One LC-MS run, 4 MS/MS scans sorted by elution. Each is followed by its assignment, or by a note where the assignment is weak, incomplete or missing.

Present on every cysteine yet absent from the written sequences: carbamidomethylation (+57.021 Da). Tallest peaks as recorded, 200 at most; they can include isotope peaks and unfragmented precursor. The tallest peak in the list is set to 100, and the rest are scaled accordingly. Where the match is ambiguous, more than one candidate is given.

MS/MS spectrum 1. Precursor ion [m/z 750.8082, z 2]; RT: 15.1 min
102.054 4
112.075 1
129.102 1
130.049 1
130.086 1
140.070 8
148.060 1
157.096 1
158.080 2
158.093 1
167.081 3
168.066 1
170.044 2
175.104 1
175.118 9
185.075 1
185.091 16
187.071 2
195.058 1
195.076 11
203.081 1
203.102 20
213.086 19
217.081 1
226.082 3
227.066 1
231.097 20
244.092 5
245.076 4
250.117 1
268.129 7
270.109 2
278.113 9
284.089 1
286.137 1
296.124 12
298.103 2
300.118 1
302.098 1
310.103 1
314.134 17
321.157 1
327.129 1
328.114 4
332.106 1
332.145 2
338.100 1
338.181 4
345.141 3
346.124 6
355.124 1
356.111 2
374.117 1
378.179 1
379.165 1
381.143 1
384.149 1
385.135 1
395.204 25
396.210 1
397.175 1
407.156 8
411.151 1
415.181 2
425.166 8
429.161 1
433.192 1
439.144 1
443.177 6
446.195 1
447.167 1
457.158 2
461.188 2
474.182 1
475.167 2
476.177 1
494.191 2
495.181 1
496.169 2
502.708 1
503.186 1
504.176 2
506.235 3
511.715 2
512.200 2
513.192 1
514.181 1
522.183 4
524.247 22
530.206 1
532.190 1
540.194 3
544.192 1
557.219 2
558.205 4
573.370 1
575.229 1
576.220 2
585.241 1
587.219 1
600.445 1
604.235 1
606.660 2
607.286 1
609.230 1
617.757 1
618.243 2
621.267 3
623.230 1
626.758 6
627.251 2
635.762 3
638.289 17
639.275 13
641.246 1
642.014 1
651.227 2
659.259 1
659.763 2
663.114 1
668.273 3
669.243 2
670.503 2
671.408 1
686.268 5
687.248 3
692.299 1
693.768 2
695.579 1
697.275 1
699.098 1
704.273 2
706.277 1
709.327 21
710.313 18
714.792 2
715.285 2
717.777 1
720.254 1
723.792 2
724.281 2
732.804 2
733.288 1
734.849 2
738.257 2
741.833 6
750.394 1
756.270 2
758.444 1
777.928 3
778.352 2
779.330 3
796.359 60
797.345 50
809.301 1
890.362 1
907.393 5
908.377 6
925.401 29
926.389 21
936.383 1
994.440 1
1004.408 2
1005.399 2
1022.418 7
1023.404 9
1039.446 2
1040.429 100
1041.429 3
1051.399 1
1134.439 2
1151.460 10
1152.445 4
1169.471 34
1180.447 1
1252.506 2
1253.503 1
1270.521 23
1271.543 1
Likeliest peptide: ETTENESAN(deam)EGYR [50%]; else ETTEN(deam)ESANEGYR [45%]
Too few site-determining ions to place the modification firmly.
Neutral mass: 1499.602 Da
What each peak is, taking the likeliest candidate: y1 +R (175.118); y2 +Y (338.181); y3 +G (395.204); y4 +E (524.247); y5 +N(deam) (639.275); y6 +A (710.313); y7 +S (797.345); y8 +E (926.389); y9 +N (1040.429); y10 +E (1169.471); y10²⁺ (585.241); y11 +T (1270.521); y11²⁺ (635.762); b2 +ET (231.097); b3 +T (332.145); b4 +E (461.188); b5 +N (575.229); b6 +E (704.273); y1-NH3 (158.093); y2-NH3 (321.157); y3-NH3 (378.179); y4-H2O (506.235); y5-H2O (621.267); y6-H2O (692.299); y7-H2O (779.330); y8-H2O (908.377); y9-H2O (1022.418); y9-NH3 (1023.404); y9-H2O²⁺ (511.715); y9-NH3²⁺ (512.200); y10-H2O (1151.460); y10-NH3 (1152.445); y11-H2O (1252.506); y11-H2O²⁺ (626.758); y11-NH3²⁺ (627.251); b2-H2O (213.086); b3-H2O (314.134); b4-H2O (443.177); b5-H2O (557.219); b5-NH3 (558.205); b6-H2O (686.268); b6-NH3 (687.248); a1 (102.054); a2 (203.102); a4 (433.192); internal-AN(deam) (187.071); internal-ES (217.081); internal-EN-H2O (226.082); internal-N(deam)E-H2O (227.066); internal-EN (244.092); internal-N(deam)E (245.076); internal-N(deam)EG-H2O (284.089); internal-N(deam)EG (302.098); internal-TEN-H2O (327.129); internal-TEN (345.141); internal-TENE (474.182); y3 M+1 (396.210); y9 M+1 (1041.429); y11-H2O M+1 (1253.503)

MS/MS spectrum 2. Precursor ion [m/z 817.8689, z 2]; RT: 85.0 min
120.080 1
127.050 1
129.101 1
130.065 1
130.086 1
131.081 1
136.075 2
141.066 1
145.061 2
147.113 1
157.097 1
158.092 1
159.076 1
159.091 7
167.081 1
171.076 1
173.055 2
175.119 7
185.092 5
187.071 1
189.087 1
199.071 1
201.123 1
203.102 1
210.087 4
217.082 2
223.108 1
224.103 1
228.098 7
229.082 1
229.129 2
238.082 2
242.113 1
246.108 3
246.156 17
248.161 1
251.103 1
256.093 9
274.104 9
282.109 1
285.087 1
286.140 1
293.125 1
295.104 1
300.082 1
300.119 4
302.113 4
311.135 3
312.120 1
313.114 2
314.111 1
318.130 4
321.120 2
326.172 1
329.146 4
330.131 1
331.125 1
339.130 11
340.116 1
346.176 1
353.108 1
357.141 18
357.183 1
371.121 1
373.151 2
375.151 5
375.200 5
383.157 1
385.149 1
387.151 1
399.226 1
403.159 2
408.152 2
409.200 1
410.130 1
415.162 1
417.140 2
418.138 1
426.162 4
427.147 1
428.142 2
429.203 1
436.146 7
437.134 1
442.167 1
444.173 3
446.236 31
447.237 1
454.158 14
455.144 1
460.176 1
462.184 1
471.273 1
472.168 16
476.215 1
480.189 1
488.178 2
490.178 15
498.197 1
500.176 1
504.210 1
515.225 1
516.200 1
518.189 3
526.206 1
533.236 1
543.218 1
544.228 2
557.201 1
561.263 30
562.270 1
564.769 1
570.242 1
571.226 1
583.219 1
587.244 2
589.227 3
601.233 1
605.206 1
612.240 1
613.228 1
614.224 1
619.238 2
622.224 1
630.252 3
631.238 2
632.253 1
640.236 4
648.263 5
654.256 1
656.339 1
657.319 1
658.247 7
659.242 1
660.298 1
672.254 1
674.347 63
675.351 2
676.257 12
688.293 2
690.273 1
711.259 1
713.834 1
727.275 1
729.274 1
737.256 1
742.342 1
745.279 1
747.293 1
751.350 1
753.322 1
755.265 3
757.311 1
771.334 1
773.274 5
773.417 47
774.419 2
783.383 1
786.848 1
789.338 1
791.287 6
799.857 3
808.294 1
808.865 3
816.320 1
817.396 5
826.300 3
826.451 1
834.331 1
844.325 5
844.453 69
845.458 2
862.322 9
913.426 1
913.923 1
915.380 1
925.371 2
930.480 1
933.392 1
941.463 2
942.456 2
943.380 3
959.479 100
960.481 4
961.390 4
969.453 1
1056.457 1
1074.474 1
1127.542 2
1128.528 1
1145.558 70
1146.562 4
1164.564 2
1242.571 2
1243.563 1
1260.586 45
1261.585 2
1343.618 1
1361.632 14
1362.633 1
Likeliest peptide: N(deam)GTTDWDAVIDAEAR [99%]
Chemical formula: C68H103N19O28 | Theoretical neutral mass: 1633.7220 Da | Error: +0.8 ppm | Cleavages seen: 13 of 14 | Protein: Uncharacterized protein (KIW84_042323, A0A9D4XFB2) | Residues: 112-126 | Neutral mass: 1633.723 Da
What each peak is: y1 +R (175.119); y2 +A (246.156); y3 +E (375.200); y4 +A (446.236); y5 +D (561.263); y6 +I (674.347); y7 +V (773.417); y8 +A (844.453); y9 +D (959.479); y10 +W (1145.558); y11 +D (1260.586); y12 +T (1361.632); b2 +N(deam)G (173.055); b3 +T (274.104); b4 +T (375.151); b5 +D (490.178); b6 +W (676.257); b7 +D (791.287); b8 +A (862.322); b9 +V (961.390); b10 +I (1074.474); y1-NH3 (158.092); y2-NH3 (229.129); y6-H2O (656.339); y6-NH3 (657.319); y9-H2O (941.463); y10-H2O (1127.542); y10-NH3 (1128.528); y10-NH3²⁺ (564.769); y11-H2O (1242.571); y12-H2O (1343.618); y14-H2O²⁺ (751.350); b3-H2O (256.093); b4-H2O (357.141); b5-H2O (472.168); b6-H2O (658.247); b7-H2O (773.274); b9-H2O (943.380); b10-H2O (1056.457); a2 (145.061); a3 (246.108); a5 (462.184); a6 (648.263); a8 (834.331); a9 (933.392); precursor-H2O²⁺ (808.865); internal-GT-CO (131.081); internal-GT-H2O (141.066); internal-GT (159.076); internal-TT-H2O (185.092); internal-DA (187.071); internal-TD-CO (189.087); internal-TD-H2O (199.071); internal-TT (203.102); internal-TD (217.082); internal-DAV (286.140); internal-TTD-H2O (300.119); internal-DW (302.113); internal-TTD (318.130); internal-WDA (373.151); internal-TDW-H2O (385.149); internal-DAEA (387.151); internal-DAVI (399.226); internal-TDW (403.159); internal-DWD (417.140); internal-DWDA (488.178); internal-TTDW (504.210); internal-TDWD (518.189); immonium W (159.091); y4 M+1 (447.237); y5 M+1 (562.270); y6 M+1 (675.351); y7 M+1 (774.419); y8 M+1 (845.458); y9 M+1 (960.481); y10 M+1 (1146.562); y11 M+1 (1261.585); y12 M+1 (1362.633)

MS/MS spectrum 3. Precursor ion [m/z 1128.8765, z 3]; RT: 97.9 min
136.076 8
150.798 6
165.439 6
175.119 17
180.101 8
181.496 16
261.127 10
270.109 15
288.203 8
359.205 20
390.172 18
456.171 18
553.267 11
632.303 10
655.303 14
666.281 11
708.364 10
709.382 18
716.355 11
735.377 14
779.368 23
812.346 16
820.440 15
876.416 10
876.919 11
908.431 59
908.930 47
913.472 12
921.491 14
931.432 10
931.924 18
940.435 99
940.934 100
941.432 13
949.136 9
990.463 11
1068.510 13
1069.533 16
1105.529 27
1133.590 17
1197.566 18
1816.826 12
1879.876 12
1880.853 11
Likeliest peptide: LM(ox)EIEFPTAGLTSVPGDGEGGIEM(diox)TGSMQLIR [20%]; else LM(ox)EIEFPTAGLTSVPGDGEGGIEMTGSM(diox)QLIR [20%]
Too few site-determining ions to place the modification firmly.
Neutral mass: 3383.608 Da
What each peak is, taking the likeliest candidate: y1 +R (175.119); y2 +I (288.203); y9 (1068.510); y10 +E (1197.566); y18 (1879.876); y18²⁺ (940.435); b2 +LM(ox) (261.127); b3 +E (390.172); b5 +IE (632.303); b6 +F (779.368); b7 +P (876.416); b10 +TAG (1105.529); y18-H2O²⁺ (931.432); y18-NH3²⁺ (931.924); b8-CH4SO (913.472); internal-PGD (270.109); y18²⁺ M+1 (940.934); y18²⁺ M+2 (941.432)

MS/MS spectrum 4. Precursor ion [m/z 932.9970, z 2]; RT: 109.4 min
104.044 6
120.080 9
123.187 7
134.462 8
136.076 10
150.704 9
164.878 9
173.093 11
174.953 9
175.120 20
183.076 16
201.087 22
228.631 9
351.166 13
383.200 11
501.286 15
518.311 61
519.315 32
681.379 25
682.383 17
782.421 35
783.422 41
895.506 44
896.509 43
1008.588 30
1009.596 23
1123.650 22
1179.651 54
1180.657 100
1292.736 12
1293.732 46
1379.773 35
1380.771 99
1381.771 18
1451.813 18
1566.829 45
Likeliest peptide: EAVN(deam)ASLGNLLTYPFVR [45%]; else EAVNASLGN(deam)LLTYPFVR [40%]
Too few site-determining ions to place the modification firmly.
Neutral mass: 1863.979 Da
What each peak is, taking the likeliest candidate: y1 +R (175.120); y4 +PFV (518.311); y5 +Y (681.379); y6 +T (782.421); y7 +L (895.506); y8 +L (1008.588); y10 +GN (1179.651); y11 +L (1292.736); y12 +S (1379.773); y14²⁺ +N(deam)A (783.422); b2 +EA (201.087); y4-NH3 (501.286); b2-H2O (183.076); a2 (173.093); immonium F (120.080); immonium Y (136.076); y4 M+1 (519.315); y5 M+1 (682.383); y7 M+1 (896.509); y8 M+1 (1009.596)

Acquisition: Sample species: Lathyrus oleraceus. Proteins were proteolysed with trypsin. The experiment used Orbitrap Eclipse as its mass spectrometer.